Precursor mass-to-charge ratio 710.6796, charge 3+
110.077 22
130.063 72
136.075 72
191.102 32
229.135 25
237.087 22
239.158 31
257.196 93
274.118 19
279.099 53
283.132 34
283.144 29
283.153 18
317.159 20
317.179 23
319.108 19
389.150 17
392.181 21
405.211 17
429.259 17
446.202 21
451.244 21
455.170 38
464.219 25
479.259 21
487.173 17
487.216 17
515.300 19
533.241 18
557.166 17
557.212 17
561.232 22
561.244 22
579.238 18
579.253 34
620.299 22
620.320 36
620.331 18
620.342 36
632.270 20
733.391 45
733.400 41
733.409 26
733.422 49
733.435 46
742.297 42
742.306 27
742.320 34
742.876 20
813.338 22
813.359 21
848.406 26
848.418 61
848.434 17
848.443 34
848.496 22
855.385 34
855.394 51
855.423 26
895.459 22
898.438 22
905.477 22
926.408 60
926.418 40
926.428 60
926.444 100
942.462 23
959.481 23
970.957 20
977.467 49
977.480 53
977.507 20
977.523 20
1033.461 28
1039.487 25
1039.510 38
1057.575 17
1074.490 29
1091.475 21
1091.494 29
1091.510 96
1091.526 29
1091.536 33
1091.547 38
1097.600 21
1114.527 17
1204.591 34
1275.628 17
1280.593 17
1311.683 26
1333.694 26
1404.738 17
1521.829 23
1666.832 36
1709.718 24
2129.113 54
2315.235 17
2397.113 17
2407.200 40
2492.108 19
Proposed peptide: YDGKDYIALNEDLRSWTA 0.80 / YDGKDYLALNEDLRSWTA 0.20
Annotation, taking the likeliest candidate: 926.444 (y16²⁺), 1091.510 (y9), 136.075 (Imm-Y), 926.428 (b8), 279.099 (b2), 977.467 (y8), 733.400 (y6), 1039.510 (b9), 620.320 (y5), 1666.832 (b14), 855.385 (b7), 1204.591 (y10), 191.102 (y2), 1074.490 (y9-NH3), 742.306 (b6), 464.219 (b4), 959.481 (y8-H2O), 561.232 (b5-H2O), 898.438 (a8), 446.202 (b4-H2O), 392.181 (internal DYI), 579.238 (b5), 848.434 (y7), 1275.628 (y11)

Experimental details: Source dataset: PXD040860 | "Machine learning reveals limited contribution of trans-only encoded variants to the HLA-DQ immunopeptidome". Sampled organism(s): Homo sapiens. The sample: run type: fraction series; strain: IHW09060; material: HLA-homozygous B lymphoblastoid cells; medium: RPMI with 15% fetal bovine serum and sodium pyruvate; extract: HLA-DQ-bound peptides (SPVL3 antibody affinity eluate); fraction: RP-HPLC fraction 24. A protease was not used on the sample before the peptides were measured. Acquisition instrument: TripleTOF 5600.